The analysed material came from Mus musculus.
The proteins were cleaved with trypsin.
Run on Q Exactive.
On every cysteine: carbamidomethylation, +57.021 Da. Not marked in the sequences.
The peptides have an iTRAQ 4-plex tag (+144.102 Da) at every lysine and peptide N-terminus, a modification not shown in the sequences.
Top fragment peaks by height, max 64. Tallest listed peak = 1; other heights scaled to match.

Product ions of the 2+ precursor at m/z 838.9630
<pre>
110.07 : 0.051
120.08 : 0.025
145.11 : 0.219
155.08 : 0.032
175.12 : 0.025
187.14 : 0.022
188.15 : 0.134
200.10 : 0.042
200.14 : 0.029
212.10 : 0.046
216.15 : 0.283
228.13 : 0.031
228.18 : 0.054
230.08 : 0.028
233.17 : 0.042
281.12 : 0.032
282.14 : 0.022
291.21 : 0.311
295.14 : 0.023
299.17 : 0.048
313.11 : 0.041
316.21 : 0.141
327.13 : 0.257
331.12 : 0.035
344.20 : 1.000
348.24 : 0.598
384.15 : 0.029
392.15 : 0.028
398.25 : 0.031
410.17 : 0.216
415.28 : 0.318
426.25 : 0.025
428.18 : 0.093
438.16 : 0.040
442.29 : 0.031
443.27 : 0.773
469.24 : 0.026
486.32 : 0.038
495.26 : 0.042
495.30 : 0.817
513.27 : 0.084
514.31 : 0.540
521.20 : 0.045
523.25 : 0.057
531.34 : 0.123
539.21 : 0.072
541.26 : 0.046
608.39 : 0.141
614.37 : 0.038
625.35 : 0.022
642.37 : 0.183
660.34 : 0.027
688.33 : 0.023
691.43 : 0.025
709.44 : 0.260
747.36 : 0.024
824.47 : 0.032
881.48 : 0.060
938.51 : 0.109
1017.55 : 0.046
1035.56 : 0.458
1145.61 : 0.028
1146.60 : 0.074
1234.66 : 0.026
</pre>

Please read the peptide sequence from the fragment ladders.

The precursor sits at m/z 838.9630 with charge 2+, so the neutral mass is 1675.911 Da.

y series | from C-terminus | start H2O + H+ (19.018):
y1 291.21: +272.19 = K(+144.10)
y2 348.24: +57.03 = G
y3 495.30: +147.06 = F
y4 608.39: +113.09 = L/I
y5 709.44: +101.05 = T
y6 824.47: +115.03 = D
y7 881.48: +57.01 = G
y8 938.51: +57.03 = G
y9 1035.56: +97.05 = P
y11 1234.66: +199.10 = possibly A + Q
From: last y ion; to: whole peptide (MH+); difference: 442.26 = an unresolved gap

b series, read from the N-terminus, starting from a proton (1.007):
b1 216.15: +215.14 = A with the terminal +144.10
b2 344.20: +128.05 = Q
b3 443.27: +99.07 = V
b4 514.31: +71.04 = A
b5 642.37: +128.06 = Q

The peptide matched here is AQVAQPGGDTIFGK; its mass is calculated as 1675.914 Da. These steps cannot tell L from I.

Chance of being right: 0.99
Peak assignments: 120.08 (imm F); 145.11 (whole tag); 155.08 (internal PG); 188.15 (a1); 200.10 (internal AQ); 200.14 (internal QV-28); 212.10 (internal PGG); 216.15 (b1); 228.13 (internal QV); 230.08 (internal GGD); 291.21 (y1); 299.17 (internal QVA); 316.21 (a2); 327.13 (internal PGGD); 331.12 (internal GGDT); 344.20 (b2); 348.24 (y2); 415.28 (a3); 426.25 (b3-17); 428.18 (internal PGGDT); 443.27 (b3); 486.32 (a4); 495.30 (y3); 514.31 (b4); 541.26 (internal PGGDTI); 608.39 (y4); 614.37 (a5); 625.35 (b5-17); 642.37 (b5); 691.43 (y5-18); 709.44 (y5); 824.47 (y6); 881.48 (y7); 938.51 (y8); 1017.55 (y9-18); 1035.56 (y9); 1145.61 (y10-18); 1146.60 (y10-17); 1234.66 (y11)